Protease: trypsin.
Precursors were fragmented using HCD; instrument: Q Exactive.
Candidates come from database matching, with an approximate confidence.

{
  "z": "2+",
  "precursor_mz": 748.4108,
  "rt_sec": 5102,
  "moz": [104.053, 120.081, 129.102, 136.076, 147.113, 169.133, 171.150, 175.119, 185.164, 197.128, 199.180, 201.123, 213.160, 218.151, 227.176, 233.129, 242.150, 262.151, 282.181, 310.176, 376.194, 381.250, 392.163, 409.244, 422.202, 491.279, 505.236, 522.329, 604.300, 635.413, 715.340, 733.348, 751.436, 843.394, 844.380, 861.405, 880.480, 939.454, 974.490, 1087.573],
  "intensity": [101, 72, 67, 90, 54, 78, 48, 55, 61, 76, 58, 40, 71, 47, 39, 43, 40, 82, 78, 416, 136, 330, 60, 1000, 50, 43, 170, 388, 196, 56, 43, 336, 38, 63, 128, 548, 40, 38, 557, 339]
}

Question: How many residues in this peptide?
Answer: The peptide is 13 residues long.

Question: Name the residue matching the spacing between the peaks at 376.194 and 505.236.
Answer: The gap equals 129.042 and corresponds to glutamate (E), which has a residue mass of 129.043.

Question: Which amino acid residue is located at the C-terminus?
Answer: Arginine [R].

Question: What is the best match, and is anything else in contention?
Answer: (pyro)-QVVVLLQEVENSR, 99%

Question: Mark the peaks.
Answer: y1 at 175.119; int. VL-CO at 185.164; int. LL-CO at 199.180; int. VL at 213.160; int. LL at 227.176; int. LQ at 242.150; y2 at 262.151; a3 at 282.181; b3 at 310.176; y3 at 376.194; a4 at 381.250; b4 at 409.244; y7-H2O(2+) at 422.202; y4 at 505.236; b5 at 522.329; y5 at 604.300; b6 at 635.413; y6-H2O at 715.340; y6 at 733.348; y7-H2O at 843.394; y7-NH3 at 844.380; y7 at 861.405; y8 at 974.490; y9 at 1087.573

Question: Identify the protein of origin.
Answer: Nucleoprotein TPR (PSYICH_LOCUS7324, A0A9P0CYE0), residues 495 to 507.

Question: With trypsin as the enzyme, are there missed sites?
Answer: Missed sites: 0.